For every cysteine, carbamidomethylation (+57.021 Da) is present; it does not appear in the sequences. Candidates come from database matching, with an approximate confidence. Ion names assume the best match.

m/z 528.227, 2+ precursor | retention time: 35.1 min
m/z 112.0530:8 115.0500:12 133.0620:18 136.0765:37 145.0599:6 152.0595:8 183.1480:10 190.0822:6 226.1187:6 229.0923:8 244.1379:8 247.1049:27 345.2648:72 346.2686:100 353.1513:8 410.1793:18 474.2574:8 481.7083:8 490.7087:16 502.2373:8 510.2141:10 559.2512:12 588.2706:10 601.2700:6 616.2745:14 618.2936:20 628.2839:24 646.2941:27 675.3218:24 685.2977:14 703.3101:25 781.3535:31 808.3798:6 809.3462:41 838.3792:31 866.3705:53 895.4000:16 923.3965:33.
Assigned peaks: y_2 +GG 133.0620, y_3 +G 190.0822, y_4 +Y 353.1513, b_2 +GS 145.0599, b_6 502.2373, b_7 +G 559.2512, b_8 +G 616.2745, b_9 +S 703.3101, b_10 +Y 866.3705, b_11 +G 923.3965, b_12++ +G 490.7087, y_2-H2O 115.0500, b_9-H2O 685.2977, b_12-H2O++ 481.7083, a_10 838.3792, a_11 895.4000, immonium Y 136.0765
Sequences that fit:
1. GSRGGSGGSYGGG [high]
Modifications: none
Formula: C40H62N16O18
Backbone bonds with an ion: 8 of 12
Protein match: Keratin, type I cytoskeletal 9 (KRT9, P35527)
Protein's organism: Homo sapiens
Specificity: one end was not made by the enzyme

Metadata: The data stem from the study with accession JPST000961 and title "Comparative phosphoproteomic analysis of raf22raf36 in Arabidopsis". The sample was taken from Arabidopsis thaliana. Proteolytic enzyme: trypsin. Instrument = TripleTOF 5600.